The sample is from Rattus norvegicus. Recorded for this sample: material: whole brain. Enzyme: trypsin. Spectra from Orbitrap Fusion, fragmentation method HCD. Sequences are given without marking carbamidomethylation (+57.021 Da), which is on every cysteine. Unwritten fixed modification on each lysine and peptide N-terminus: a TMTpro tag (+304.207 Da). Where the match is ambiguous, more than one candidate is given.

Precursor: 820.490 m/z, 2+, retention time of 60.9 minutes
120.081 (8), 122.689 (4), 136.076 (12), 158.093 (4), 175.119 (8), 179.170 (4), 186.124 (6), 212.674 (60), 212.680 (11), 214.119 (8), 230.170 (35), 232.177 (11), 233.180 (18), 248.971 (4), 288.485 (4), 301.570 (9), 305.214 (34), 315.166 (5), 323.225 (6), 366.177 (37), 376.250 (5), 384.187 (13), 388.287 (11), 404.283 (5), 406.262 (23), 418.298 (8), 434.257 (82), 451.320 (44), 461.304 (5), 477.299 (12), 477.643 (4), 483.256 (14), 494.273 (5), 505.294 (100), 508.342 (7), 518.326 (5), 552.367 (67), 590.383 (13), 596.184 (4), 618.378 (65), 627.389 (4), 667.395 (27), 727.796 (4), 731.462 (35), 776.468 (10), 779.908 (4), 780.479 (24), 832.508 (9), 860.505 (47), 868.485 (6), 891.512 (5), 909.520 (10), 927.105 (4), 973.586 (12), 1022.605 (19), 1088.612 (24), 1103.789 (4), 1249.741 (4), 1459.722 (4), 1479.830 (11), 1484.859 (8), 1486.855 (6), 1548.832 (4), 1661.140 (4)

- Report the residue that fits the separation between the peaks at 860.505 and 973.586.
  The gap is 113.081, which matches leucine or isoleucine (L/I), residue mass 113.084.

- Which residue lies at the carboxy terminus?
  K, lysine.

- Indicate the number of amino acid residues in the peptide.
  9 residues in total.

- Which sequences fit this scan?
  1. EAILELDTK (0.99)

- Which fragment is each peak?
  {"305.214": "tag ion", "406.262": "a1", "434.257": "b1", "451.320": "y1", "477.299": "a2", "505.294": "b2", "552.367": "y2", "590.383": "a3", "618.378": "b3", "667.395": "y3", "731.462": "b4", "780.479": "y4", "832.508": "a5", "860.505": "b5", "891.512": "y5-H2O", "909.520": "y5", "973.586": "b6", "1022.605": "y6", "1088.612": "b7"}